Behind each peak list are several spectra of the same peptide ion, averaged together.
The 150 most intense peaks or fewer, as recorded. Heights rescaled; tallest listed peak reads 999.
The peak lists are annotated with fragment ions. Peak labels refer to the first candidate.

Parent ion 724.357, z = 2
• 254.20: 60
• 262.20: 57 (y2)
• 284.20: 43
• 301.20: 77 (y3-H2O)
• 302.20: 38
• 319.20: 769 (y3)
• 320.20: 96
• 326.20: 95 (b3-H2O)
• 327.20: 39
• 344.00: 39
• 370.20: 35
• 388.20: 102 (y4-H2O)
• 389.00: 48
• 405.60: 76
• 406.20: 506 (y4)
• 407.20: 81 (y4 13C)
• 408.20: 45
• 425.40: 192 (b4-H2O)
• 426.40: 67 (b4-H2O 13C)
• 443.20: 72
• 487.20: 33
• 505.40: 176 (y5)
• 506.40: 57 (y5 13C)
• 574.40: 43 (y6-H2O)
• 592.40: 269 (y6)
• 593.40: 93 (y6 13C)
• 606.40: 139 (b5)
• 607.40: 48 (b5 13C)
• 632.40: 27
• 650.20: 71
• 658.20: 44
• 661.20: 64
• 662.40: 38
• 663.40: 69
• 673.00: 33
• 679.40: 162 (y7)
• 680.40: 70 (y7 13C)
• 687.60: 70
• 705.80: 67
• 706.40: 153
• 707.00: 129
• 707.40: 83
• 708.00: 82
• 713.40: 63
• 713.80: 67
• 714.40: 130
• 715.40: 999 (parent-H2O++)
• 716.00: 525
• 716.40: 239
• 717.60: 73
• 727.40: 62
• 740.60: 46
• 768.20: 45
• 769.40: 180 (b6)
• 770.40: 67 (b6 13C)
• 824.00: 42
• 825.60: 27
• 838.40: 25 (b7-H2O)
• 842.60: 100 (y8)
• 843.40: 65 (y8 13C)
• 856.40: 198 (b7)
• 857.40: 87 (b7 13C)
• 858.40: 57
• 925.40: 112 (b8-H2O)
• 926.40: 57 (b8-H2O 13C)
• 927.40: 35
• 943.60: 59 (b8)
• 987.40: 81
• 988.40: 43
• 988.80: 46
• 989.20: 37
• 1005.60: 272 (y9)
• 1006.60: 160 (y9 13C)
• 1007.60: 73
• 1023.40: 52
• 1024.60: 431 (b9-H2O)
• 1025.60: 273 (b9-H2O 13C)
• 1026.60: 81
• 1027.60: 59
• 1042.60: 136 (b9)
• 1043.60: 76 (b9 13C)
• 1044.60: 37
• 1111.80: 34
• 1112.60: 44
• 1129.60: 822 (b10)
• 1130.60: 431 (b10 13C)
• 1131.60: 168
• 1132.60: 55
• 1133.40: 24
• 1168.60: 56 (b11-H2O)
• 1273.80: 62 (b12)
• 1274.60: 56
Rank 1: [Acetyl]-SITVYYSSVSGSR
Match confidence: confident
Not ruled out: none found
Modified residues: acetylation on the N-terminus
Monoisotopic mass: 1446.6991 Da
Bond coverage: 9 of 12

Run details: Sample: Danio rerio. Ions fragmented via CID. Fragment m/z values are accurate only to about 0.5.